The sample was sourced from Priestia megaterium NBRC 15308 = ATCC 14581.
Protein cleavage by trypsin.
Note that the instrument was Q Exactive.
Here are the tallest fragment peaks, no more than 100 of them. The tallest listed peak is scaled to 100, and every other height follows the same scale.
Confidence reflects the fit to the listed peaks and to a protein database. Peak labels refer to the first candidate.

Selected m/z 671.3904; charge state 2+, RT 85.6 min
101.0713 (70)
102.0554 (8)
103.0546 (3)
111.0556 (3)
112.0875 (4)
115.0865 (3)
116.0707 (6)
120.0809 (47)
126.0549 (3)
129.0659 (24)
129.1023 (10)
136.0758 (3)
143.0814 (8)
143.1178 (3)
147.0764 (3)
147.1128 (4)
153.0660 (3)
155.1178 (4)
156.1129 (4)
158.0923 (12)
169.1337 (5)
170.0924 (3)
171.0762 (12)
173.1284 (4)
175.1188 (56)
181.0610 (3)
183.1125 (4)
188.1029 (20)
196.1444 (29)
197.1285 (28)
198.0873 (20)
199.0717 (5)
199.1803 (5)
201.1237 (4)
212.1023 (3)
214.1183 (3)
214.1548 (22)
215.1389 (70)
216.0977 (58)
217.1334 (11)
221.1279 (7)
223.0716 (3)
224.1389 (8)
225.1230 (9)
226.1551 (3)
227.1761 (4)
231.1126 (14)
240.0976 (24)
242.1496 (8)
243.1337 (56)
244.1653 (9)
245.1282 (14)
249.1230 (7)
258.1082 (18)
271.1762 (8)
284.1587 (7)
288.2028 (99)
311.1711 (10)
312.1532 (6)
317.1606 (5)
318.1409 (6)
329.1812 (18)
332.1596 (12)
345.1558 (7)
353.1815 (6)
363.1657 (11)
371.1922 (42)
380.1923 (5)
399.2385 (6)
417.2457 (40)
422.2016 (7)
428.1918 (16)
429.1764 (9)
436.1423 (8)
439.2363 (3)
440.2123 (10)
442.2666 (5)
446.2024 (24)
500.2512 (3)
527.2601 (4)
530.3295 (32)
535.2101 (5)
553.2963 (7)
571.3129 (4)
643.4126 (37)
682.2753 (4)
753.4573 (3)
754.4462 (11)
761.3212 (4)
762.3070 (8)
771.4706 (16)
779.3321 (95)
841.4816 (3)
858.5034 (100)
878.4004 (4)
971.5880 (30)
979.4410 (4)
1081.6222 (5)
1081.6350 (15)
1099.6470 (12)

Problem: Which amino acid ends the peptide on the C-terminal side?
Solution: Arginine, symbol R.

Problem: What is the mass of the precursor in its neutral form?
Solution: First m/z − 1.00728, then × 2: 1340.766 Da.

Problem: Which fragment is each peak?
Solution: y1 +R at 175.1188, y2 +I at 288.2028, y3 +E at 417.2457, y4 +I at 530.3295, y5 +L at 643.4126, y6 +Q at 771.4706, y7 +S at 858.5034, y8 +I at 971.5880, y9 +Q at 1099.6470, b2 +IE at 243.1337, b3 +Q at 371.1922, b5 +IS at 571.3129, y1-NH3 at 158.0923, y2-NH3 at 271.1762, y3-H2O at 399.2385, y6-H2O at 753.4573, y6-NH3 at 754.4462, y7-NH3 at 841.4816, y9-H2O at 1081.6350, b2-H2O at 225.1230, b3-H2O at 353.1815, b5-H2O at 553.2963, a2 at 215.1389, int IS-CO at 173.1284, int IS-H2O at 183.1125, int SQ-CO at 188.1029, int SQ-H2O at 198.0873, int LI-CO at 199.1803, int IS at 201.1237, int QI-CO at 214.1548, int SQ at 216.0977, int LI at 227.1761, int EQ-H2O at 240.0976, int QI at 242.1496, int EQ at 258.1082, int QIS-H2O at 311.1711, int QIS at 329.1812, int ISQL at 442.2666, Imm-Q at 101.0713, Imm-E at 102.0554, Imm-R-NH3 at 112.0875

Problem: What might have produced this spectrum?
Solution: IEQISQLIEIR - high

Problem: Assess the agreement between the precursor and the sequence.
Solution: The deviation from the calculated m/z of 671.3905 is -0.1 ppm.

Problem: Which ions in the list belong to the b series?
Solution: b2, b3 and b5.

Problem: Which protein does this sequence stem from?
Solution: Ribulose-phosphate 3-epimerase (rpe, A0A0B6AJE1), residues 155 to 165.